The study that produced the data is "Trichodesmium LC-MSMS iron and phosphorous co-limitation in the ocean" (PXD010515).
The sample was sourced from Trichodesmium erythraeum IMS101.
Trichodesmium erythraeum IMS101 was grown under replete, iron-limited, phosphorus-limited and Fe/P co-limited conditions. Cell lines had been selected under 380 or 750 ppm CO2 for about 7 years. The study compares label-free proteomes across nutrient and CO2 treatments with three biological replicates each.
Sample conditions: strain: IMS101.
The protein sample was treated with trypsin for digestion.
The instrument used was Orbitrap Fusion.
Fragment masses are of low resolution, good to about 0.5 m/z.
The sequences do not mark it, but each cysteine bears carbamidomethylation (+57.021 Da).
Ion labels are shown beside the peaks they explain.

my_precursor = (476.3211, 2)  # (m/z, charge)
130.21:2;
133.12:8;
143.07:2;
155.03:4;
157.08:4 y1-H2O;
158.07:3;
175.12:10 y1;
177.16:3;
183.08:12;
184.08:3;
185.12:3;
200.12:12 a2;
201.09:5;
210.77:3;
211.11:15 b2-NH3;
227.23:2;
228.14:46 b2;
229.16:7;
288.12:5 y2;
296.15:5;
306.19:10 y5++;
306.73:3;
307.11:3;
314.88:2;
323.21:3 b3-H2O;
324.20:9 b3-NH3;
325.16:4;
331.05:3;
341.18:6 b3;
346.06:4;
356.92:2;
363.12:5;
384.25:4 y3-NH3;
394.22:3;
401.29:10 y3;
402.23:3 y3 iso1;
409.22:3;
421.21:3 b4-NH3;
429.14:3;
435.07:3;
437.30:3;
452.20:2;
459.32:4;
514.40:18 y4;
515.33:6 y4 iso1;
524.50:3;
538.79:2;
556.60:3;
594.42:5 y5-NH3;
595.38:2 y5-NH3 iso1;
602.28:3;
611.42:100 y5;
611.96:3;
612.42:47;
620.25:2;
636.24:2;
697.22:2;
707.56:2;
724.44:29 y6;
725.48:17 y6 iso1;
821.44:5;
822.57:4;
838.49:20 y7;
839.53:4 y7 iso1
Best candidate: LNLPLLLR (99%)
Error: -0.0 ppm; Matched intensity: 65%; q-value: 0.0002; From protein: Glycosyl transferase, group 1 (Tery_0146, Q11A33); Species: Trichodesmium erythraeum